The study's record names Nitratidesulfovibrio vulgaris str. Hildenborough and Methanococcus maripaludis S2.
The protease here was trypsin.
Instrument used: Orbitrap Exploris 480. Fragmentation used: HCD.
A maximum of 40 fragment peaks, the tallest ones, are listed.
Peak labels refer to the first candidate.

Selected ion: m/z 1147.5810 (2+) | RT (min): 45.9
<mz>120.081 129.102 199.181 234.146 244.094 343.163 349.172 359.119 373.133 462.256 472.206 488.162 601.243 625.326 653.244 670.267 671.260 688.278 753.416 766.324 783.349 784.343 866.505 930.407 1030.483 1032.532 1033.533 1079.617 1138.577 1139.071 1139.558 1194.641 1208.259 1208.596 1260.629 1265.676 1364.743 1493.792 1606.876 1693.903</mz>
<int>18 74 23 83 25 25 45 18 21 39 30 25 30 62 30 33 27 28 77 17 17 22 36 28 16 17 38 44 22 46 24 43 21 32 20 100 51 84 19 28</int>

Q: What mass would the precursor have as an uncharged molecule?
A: Using (m/z − 1.00728) × 2, the mass is 2293.147 Da.

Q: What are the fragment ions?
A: 234.15 (y2+); 349.17 (y3+); 462.26 (y4+); 625.33 (y5+); 753.42 (y6+); 866.51 (y7+); 1079.62 (y9+); 1194.64 (y10+); 1265.68 (y11+); 1364.74 (y12+); 1493.79 (y13+); 1606.88 (y14+); 1693.90 (y15+); 1033.53 (y18++); 343.16 (b3+); 472.21 (b4+); 601.24 (b5+); 688.28 (b6+); 930.41 (b8+); 129.10 (y1-H2O+); 670.27 (b6-H2O+); 671.26 (b6-NH3+); 783.35 (b7-H2O+); 784.34 (b7-NH3+); 1138.58 (precursor-H2O++); 1139.07 (precursor-NH3++); 244.09 (int. NE); 359.12 (int. DNE); 488.16 (int. DNEE)

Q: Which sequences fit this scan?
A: IDNEESIEVADNVIKYLDSK
Certainty: 99%
Next best: none

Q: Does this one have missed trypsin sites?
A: 1, after K15.

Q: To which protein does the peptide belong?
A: Bifunctional NADP phosphatase/NAD kinase (MMP1489, Q6LX63, Methanococcus maripaludis), residues 296 to 315.